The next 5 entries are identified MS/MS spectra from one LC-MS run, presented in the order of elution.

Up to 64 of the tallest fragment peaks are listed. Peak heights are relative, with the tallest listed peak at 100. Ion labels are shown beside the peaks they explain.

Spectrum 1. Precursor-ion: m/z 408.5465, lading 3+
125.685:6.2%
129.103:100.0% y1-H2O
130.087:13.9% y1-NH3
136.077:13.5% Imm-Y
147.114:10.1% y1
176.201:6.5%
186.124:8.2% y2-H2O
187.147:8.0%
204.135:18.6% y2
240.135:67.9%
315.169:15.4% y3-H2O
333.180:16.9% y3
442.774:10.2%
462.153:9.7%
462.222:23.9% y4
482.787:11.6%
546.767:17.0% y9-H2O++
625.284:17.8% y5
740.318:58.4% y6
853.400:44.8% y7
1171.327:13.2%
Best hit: IEKIDYEEGK
Probability correct: 0.99
Calculated monoisotopic mass: 1222.6081 Da
Organism: Homo sapiens
Neutral mass: 1222.618 Da

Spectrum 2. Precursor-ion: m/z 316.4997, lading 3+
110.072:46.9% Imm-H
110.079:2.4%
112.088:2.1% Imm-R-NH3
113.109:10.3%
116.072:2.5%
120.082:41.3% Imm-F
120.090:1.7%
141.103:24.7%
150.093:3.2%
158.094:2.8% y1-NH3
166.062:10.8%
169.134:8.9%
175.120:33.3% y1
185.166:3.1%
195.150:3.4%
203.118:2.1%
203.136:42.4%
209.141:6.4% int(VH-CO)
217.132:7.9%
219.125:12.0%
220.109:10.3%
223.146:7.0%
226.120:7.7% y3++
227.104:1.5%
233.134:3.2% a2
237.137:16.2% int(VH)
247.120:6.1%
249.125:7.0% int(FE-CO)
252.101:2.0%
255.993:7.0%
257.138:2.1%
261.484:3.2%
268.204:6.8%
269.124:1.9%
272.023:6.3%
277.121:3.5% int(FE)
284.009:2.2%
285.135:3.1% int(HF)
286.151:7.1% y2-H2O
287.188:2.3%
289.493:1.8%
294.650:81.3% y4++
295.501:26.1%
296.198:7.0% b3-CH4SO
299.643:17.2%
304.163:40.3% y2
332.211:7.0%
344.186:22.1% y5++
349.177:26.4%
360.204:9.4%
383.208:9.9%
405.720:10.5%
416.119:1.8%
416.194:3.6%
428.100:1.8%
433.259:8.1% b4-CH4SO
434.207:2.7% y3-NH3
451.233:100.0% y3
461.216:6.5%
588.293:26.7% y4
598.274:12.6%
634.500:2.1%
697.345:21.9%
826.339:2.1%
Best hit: M[+15.9949]LVHFER
Probability correct: 0.99
Calculated monoisotopic mass: 946.4695 Da
Organism: Homo sapiens
Neutral mass: 946.477 Da

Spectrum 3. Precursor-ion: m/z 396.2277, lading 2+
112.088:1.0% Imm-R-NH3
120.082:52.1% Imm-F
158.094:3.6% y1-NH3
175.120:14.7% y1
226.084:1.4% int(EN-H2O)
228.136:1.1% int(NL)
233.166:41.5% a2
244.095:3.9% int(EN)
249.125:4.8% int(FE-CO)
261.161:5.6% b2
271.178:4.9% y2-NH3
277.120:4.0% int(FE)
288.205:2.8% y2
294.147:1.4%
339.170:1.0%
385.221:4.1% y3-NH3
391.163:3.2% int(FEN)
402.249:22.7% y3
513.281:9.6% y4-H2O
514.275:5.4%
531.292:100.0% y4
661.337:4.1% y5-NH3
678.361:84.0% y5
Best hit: LFENLR
Probability correct: 0.99
Calculated monoisotopic mass: 790.4337 Da
Neutral mass: 790.441 Da

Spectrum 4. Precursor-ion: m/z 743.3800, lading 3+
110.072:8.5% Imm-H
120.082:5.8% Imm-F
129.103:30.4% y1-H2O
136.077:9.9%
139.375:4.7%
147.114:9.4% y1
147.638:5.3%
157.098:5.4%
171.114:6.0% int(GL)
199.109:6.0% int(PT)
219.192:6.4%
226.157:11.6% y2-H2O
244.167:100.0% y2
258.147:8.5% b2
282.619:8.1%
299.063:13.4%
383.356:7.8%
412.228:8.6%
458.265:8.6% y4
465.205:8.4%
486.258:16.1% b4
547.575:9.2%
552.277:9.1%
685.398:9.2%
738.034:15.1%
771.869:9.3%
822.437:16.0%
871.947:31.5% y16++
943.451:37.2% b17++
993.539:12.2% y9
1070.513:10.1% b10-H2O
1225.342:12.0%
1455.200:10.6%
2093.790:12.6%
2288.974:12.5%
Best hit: KEDLPTSSETFGLHVEN[+0.9840]VPK
Probability correct: 0.90
Calculated monoisotopic mass: 2227.1008 Da
Organism: Homo sapiens
Neutral mass: 2227.118 Da

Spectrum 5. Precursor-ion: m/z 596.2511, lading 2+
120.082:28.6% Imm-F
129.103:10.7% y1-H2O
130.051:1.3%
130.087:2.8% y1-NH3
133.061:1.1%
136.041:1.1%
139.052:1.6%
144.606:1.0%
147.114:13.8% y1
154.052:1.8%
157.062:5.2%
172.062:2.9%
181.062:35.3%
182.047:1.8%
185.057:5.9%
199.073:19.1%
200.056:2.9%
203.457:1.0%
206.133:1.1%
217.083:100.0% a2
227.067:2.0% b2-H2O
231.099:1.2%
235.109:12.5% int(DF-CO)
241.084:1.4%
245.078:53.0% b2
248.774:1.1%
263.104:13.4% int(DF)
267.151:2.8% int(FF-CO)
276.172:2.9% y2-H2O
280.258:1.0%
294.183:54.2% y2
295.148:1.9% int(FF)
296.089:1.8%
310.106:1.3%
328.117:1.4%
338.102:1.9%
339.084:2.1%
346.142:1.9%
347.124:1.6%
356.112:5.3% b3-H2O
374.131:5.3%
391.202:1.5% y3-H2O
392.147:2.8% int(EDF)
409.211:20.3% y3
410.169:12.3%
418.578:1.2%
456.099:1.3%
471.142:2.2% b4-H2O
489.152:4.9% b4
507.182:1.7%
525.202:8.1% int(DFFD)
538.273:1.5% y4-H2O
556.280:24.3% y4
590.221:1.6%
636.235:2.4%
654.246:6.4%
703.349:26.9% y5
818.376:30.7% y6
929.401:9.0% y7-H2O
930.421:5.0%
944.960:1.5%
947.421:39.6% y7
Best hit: DEEDFFDFK
Probability correct: 0.99
Calculated monoisotopic mass: 1190.4768 Da
Organism: Homo sapiens
Neutral mass: 1190.488 Da

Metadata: The sample derives from Homo sapiens. Digestion was done with trypsin. MS2 fragmentation method: HCD.